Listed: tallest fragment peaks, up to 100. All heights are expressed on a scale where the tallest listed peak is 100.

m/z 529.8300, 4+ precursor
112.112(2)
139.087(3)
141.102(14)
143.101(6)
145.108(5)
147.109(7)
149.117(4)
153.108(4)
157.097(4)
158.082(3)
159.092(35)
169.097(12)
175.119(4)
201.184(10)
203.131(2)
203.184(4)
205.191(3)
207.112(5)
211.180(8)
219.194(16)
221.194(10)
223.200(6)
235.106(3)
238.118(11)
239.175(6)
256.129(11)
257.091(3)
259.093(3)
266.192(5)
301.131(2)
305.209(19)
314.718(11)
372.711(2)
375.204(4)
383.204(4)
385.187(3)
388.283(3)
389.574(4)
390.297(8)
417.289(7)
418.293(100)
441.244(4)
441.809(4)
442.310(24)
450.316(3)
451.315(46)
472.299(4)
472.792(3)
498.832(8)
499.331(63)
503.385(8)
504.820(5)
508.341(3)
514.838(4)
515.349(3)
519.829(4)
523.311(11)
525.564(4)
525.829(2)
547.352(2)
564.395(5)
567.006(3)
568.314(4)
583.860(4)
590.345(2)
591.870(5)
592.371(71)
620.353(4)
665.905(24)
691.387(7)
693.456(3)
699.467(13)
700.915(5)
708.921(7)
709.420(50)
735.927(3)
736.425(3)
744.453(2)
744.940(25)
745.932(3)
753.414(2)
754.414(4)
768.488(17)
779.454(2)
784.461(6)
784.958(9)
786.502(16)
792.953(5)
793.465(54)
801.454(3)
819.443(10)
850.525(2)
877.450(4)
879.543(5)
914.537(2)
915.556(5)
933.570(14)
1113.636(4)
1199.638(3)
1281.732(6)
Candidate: (+304.21)-ILPASFWNK(+304.21)K(+304.21) (99%)
Calculated monoisotopic mass: 2115.2973 Da
Share of listed intensity explained: 69%
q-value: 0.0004
Measured neutral mass: 2115.291 Da
Peak labels: {"141.102": "int(PA-CO)", "159.092": "imm(W)", "169.097": "int(PA)", "207.112": "int(SF-CO)", "235.106": "int(SF)", "238.118": "int(PAS-H2O)", "256.129": "int(PAS)", "305.209": "tag ion", "390.297": "a1+", "418.293": "b1+", "442.310": "y2++", "451.315": "y1+", "499.331": "y3++", "503.385": "a2+", "567.006": "y9+++", "583.860": "y4-NH3++", "592.371": "y4++", "665.905": "y5++", "699.467": "b4+", "700.915": "y6-NH3++", "709.420": "y6++", "735.927": "y7-H2O++", "736.425": "y7-NH3++", "744.940": "y7++", "768.488": "b5-H2O+", "784.461": "y8-H2O++", "784.958": "y8-NH3++", "786.502": "b5+", "793.465": "y8++", "915.556": "b6-H2O+", "933.570": "b6+"}

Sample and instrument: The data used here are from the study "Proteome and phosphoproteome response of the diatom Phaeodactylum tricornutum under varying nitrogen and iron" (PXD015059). Sample source (organism): Phaeodactylum tricornutum. Conditions of this sample: material: cells. The digestion used trypsin. Which instrument? LTQ Orbitrap Velos.